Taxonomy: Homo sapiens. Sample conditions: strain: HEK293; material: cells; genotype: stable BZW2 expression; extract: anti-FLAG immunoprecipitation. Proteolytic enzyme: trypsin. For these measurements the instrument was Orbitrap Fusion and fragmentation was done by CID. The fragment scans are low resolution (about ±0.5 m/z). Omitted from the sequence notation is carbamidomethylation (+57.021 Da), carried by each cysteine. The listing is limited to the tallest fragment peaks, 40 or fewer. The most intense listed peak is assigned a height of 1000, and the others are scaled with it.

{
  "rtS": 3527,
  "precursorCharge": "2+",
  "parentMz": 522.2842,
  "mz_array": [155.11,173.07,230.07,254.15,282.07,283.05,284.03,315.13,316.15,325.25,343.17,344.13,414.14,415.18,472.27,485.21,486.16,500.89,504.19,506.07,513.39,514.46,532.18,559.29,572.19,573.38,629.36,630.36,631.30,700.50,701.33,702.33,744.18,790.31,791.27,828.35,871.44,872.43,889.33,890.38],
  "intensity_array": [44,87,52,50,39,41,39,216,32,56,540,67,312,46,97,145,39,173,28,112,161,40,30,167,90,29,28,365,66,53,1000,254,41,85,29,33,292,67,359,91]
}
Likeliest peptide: unidentified